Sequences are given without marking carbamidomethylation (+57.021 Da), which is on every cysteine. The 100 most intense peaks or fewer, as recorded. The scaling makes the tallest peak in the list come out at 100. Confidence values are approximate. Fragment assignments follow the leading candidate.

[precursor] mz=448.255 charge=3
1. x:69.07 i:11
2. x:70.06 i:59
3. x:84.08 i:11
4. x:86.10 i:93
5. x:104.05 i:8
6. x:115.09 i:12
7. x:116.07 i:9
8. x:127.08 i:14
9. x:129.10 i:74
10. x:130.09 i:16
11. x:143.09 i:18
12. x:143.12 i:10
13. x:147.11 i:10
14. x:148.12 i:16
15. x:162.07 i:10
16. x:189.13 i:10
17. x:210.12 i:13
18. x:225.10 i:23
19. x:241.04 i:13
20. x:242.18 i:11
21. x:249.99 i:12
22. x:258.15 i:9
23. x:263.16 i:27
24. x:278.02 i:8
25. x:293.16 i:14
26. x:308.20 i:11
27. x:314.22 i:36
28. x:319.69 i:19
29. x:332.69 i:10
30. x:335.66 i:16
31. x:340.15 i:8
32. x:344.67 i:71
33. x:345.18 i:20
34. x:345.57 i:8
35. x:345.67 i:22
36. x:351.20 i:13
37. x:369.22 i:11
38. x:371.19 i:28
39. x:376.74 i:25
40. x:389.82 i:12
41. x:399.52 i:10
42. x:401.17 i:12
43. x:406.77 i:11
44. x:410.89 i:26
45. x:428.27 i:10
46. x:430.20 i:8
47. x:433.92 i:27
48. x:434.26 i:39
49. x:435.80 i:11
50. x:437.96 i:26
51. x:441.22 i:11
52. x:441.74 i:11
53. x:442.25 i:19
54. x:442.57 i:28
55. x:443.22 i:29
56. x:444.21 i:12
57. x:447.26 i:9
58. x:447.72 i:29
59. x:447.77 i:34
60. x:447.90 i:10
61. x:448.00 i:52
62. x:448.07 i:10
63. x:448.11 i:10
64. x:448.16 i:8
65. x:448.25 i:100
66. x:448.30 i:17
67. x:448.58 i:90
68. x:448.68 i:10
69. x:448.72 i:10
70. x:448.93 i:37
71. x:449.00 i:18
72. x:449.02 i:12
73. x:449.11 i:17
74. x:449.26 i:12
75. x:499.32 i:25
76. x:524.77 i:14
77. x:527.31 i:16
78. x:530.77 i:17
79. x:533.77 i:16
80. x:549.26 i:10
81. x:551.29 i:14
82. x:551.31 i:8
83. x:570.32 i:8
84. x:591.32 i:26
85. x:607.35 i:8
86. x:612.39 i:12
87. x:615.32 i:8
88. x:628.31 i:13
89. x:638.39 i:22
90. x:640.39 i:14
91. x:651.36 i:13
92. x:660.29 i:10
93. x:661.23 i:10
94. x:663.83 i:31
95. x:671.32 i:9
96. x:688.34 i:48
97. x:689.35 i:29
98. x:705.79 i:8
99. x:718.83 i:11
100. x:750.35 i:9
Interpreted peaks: -
Best hit: not identified
Measured neutral mass: 1341.743 Da

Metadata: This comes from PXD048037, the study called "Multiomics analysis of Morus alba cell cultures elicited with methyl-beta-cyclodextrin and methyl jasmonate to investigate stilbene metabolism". This one is from Morus alba. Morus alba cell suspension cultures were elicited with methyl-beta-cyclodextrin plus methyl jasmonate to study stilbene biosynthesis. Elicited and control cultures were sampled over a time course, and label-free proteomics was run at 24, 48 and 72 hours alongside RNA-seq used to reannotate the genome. Digestion enzyme: trypsin. The spectra come from 6550 iFunnel Q-TOF LC/MS, and fragmentation was by CID.